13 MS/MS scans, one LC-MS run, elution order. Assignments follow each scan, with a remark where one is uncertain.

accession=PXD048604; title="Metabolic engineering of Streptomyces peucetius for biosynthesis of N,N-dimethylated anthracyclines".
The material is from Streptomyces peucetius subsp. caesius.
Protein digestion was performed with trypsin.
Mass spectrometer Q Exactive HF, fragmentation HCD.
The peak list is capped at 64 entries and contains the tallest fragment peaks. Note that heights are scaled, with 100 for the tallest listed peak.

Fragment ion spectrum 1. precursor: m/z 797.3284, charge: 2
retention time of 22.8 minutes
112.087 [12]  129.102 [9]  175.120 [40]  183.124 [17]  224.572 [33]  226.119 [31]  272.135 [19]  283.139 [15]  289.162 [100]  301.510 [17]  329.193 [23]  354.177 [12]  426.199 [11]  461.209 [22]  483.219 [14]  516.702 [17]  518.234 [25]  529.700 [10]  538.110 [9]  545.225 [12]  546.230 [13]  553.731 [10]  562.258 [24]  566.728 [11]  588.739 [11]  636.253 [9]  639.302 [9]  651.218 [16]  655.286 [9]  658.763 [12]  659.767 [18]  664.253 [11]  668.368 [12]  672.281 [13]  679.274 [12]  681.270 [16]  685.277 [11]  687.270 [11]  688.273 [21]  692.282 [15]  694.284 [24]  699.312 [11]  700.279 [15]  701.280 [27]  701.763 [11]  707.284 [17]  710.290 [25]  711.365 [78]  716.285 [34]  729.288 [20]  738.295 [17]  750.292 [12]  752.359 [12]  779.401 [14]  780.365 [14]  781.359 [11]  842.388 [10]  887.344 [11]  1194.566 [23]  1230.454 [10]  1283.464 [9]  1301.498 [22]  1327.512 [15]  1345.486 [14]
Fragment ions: -
Best match: not identified
Observed mass: 1592.642 Da

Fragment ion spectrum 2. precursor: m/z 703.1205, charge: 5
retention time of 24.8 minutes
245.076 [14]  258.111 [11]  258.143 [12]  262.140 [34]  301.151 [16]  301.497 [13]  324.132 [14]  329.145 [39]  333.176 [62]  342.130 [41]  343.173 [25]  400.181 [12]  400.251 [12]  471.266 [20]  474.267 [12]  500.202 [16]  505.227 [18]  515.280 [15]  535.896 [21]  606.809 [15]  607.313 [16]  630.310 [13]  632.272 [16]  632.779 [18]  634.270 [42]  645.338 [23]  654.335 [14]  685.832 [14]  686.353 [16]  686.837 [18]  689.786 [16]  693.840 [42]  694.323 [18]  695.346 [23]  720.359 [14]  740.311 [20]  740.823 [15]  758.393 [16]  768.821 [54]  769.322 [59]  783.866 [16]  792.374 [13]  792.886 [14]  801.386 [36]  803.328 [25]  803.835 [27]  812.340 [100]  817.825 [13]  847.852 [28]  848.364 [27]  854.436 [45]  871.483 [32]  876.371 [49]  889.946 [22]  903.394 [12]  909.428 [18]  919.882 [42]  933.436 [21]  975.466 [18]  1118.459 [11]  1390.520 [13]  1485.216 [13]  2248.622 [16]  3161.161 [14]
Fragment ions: -
Best match: unidentified
Observed mass: 3510.566 Da

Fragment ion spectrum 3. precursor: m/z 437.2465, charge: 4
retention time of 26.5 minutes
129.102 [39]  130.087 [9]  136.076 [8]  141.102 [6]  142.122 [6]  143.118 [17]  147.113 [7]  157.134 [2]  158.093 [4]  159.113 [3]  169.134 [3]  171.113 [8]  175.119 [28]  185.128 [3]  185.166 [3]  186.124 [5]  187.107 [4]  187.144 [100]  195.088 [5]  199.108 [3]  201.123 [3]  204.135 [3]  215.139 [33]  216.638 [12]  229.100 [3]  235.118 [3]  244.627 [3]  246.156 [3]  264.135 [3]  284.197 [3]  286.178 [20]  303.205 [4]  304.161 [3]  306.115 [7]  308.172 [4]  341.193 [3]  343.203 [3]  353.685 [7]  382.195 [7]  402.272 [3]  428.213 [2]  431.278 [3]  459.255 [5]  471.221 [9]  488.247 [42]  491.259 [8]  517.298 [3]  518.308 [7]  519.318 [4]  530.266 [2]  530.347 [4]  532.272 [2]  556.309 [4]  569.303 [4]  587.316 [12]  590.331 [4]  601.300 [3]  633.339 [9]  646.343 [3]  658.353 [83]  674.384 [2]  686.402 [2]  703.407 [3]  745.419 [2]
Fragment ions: -
Best match: not identified
Observed mass: 1744.957 Da

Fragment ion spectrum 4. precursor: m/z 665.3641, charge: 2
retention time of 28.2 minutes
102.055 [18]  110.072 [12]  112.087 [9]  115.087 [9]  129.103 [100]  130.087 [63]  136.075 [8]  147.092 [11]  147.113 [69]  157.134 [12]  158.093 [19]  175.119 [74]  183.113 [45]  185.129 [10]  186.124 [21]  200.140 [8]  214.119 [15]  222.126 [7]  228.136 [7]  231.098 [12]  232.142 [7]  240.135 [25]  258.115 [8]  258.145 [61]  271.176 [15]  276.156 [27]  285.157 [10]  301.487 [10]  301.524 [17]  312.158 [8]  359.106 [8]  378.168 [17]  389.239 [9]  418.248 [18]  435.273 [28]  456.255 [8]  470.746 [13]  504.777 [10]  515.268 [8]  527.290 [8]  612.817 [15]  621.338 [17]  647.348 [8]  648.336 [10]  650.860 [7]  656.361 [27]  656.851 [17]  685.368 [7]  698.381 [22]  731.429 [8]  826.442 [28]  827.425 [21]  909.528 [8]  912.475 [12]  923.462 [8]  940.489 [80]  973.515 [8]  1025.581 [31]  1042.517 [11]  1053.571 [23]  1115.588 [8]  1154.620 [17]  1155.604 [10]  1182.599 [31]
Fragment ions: -
Best match: no peptide assigned
Observed mass: 1328.714 Da

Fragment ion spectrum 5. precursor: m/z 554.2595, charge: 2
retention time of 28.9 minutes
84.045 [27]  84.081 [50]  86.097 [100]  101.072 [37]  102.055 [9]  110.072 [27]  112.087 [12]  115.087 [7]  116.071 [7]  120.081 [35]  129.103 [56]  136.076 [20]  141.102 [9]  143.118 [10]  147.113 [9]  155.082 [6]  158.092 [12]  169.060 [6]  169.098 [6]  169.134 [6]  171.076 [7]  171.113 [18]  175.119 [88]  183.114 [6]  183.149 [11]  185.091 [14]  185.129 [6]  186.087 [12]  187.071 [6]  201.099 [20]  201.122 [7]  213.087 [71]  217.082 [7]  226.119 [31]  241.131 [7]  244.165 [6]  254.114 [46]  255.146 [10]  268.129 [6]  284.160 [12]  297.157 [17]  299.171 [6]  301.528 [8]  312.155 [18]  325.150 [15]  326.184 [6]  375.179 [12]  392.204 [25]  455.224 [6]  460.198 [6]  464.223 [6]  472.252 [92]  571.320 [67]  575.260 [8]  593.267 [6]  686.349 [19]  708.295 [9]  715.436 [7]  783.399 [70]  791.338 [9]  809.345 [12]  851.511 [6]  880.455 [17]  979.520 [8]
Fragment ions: -
Best match: not identified
Observed mass: 1106.504 Da

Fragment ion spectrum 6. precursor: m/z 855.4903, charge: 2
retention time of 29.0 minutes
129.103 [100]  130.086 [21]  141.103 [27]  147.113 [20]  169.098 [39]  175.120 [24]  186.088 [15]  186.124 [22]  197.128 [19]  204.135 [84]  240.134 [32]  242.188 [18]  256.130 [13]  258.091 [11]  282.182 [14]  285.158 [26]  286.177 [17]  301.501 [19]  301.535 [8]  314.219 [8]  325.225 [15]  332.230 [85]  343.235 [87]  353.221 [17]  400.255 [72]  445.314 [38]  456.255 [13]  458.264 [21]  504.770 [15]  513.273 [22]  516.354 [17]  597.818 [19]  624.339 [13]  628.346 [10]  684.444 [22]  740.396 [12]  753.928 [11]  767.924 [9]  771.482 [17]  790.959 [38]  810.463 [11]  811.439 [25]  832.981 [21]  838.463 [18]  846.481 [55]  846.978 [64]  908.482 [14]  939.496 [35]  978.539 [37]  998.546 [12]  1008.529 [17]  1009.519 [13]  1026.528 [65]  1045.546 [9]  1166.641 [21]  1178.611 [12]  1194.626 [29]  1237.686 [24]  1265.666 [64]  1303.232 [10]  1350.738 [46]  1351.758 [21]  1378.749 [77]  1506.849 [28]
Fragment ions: -
Best match: no confident match
Observed mass: 1708.966 Da

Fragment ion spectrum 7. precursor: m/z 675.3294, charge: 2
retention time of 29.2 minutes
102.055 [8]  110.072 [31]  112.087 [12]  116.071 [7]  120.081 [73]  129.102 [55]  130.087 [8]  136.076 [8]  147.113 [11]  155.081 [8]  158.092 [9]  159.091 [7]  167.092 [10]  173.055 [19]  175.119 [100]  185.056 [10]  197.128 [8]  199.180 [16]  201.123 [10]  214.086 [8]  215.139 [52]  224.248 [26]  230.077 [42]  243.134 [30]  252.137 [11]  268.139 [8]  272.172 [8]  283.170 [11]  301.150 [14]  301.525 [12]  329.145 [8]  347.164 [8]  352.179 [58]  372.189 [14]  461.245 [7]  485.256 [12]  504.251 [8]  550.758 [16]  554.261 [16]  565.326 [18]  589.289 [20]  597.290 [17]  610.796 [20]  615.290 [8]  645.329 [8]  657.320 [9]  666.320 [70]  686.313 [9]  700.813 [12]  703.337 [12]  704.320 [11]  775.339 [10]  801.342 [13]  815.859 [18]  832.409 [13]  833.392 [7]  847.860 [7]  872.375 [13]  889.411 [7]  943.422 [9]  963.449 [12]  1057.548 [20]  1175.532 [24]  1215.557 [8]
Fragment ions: {"a(1)": 102.055, "Imm-R-NH3": 112.087, "Imm-F": 120.081, "y(1)-NH3": 158.092, "int. GD": 173.055, "y(1)": 175.119, "a(2)": 215.139, "b(2)": 243.134, "int. AADA": 329.145, "y(3)": 347.164, "y(6)++": 352.179, "b(3)-H2O": 372.189, "b(4)": 461.245, "y(4)-H2O": 485.256, "y(10)++": 554.261, "y(11)++": 610.796, "y(5)-NH3": 615.290, "prec-H2O++": 666.320, "y(6)-NH3": 686.313, "y(6)": 703.337, "y(7)-NH3": 801.342, "y(8)-NH3": 872.375, "y(8)": 889.411, "y(9)-NH3": 943.422, "b(11)": 1175.532}
Best match: ELFAADAERGDR
Certainty: fairly confident, 85%
Chemical formula: C56H88N18O21 | Precursor mass error: +5.3 ppm | Observed mass: 1348.644 Da | Order not shown by the fragments: F3-A4, A5-D6, A7-R9, G10-D11

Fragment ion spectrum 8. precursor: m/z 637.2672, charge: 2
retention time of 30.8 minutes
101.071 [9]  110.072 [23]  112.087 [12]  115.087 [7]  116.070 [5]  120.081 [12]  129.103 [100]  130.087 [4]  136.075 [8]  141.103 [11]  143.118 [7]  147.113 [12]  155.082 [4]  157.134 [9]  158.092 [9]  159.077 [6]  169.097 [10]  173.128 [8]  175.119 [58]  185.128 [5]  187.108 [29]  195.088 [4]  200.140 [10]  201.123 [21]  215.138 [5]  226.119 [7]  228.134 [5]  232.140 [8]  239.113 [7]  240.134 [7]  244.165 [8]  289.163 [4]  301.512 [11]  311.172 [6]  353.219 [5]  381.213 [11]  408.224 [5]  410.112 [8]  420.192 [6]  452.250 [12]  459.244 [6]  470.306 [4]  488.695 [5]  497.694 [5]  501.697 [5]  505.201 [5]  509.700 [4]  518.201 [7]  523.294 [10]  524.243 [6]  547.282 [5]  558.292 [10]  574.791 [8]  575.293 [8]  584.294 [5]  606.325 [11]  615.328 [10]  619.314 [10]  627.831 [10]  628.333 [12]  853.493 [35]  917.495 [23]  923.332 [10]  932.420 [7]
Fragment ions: -
Best match: unidentified
Observed mass: 1272.520 Da

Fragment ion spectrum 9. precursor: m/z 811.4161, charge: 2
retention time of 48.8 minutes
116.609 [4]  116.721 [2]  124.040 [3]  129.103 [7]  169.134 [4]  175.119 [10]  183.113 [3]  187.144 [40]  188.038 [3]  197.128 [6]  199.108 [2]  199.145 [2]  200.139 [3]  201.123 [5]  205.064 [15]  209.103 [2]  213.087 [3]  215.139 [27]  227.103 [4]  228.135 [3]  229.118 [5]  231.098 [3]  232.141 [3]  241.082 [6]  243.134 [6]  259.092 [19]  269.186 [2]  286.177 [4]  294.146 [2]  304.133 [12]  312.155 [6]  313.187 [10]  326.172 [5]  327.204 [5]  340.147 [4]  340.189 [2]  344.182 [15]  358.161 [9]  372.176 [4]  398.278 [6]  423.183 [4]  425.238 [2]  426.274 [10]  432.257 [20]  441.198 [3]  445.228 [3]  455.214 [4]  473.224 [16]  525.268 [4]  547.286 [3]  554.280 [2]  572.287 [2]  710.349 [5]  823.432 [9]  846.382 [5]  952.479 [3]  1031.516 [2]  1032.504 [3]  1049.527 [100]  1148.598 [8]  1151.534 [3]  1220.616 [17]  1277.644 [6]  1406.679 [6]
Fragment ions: -
Best match: unidentified
Observed mass: 1620.818 Da

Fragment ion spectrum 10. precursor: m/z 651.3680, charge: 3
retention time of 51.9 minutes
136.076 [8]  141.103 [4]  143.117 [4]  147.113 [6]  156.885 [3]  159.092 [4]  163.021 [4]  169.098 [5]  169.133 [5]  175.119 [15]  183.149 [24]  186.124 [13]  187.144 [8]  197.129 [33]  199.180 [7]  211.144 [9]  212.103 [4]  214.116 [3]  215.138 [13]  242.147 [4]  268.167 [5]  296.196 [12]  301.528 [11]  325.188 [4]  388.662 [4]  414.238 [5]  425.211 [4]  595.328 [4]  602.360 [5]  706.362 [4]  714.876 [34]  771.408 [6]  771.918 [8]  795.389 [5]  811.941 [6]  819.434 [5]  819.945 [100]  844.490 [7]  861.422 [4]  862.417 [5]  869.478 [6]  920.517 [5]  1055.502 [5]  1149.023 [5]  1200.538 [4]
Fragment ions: {"y(1)": 175.119, "int. PL-CO": 183.149, "y(3)-H2O++": 186.124, "a(2)": 187.144, "b(2)-H2O": 197.129, "int. PL": 211.144, "b(2)": 215.138, "b(3)-H2O": 296.196, "y(7)-NH3++": 414.238, "y(5)": 602.360, "y(12)-NH3++": 706.362, "y(12)++": 714.876, "y(13)++": 771.408, "y(14)++": 819.945, "y(7)": 844.490, "y(15)++": 869.478}
Best match: LTVPLPSREDEINVLTR
Certainty: fairly confident, 90%
Chemical formula: C85H146N24O28 | Precursor mass error: +4.3 ppm | Observed mass: 1951.082 Da | Order not shown by the fragments: L1-T2, P6-D10, E11-I12, N13-T16

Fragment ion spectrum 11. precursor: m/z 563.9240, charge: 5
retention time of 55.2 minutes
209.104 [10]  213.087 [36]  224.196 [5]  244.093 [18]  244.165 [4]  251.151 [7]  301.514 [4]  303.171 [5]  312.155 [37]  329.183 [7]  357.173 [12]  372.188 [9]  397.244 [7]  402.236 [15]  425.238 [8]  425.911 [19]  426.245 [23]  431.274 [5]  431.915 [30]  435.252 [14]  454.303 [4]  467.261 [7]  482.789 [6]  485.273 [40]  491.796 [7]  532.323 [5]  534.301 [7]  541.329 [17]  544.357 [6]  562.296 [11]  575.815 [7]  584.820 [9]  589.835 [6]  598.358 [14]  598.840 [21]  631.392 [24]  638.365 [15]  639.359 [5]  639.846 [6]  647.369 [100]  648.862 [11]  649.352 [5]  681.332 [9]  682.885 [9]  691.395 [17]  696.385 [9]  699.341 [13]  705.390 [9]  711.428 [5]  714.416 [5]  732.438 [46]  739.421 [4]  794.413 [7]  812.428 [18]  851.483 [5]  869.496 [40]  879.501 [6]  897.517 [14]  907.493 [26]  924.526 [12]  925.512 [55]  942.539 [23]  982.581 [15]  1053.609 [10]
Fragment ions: -
Best match: not identified
Observed mass: 2814.584 Da

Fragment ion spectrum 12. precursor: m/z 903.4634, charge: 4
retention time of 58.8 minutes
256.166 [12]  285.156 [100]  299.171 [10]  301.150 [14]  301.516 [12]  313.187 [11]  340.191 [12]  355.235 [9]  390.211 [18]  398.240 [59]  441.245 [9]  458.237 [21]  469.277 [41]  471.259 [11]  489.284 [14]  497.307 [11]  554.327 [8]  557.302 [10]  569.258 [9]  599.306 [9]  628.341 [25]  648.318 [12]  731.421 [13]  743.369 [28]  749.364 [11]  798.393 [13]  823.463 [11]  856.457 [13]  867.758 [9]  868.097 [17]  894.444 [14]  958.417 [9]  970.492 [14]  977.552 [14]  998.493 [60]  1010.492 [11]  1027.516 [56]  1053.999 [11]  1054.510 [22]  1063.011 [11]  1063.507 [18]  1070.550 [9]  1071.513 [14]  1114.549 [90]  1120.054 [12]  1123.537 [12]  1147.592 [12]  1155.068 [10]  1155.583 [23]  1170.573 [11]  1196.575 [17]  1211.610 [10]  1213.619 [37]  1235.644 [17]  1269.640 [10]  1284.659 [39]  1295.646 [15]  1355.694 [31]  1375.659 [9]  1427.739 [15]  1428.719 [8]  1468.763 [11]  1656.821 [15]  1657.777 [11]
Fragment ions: -
Best match: no confident match
Observed mass: 3609.824 Da

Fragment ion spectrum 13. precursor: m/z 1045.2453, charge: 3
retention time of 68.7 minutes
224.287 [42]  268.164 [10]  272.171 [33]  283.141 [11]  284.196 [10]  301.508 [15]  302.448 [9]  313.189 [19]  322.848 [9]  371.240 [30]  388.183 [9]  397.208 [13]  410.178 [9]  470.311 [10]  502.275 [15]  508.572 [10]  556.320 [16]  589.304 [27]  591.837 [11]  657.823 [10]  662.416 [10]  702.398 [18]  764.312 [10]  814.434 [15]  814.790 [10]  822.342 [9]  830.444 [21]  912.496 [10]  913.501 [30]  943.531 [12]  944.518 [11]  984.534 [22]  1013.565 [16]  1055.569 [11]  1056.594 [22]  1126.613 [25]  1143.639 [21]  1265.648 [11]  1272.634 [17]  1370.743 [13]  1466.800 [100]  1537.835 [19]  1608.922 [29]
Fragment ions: {"y(2)": 272.171, "b(3)": 284.196, "int. LAAG": 313.189, "y(3)": 371.240, "y(4)": 470.311, "y(7)": 814.434, "b(10)": 913.501, "y(9)": 984.534, "y(10)": 1055.569, "y(11)": 1126.613, "y(15)": 1466.800, "y(16)": 1537.835}
Best match: VLAAGTTLDAVVAELTAAPSGVAAAVNETVVPR
Certainty: fairly confident, 90%
Chemical formula: C137H233N37O46 | Precursor mass error: +3.5 ppm | Observed mass: 3132.714 Da | Order not shown by the fragments: V1-A3, A4-A10, V11-A17, P19-V22, A25-V26, N27-T29, P32-R33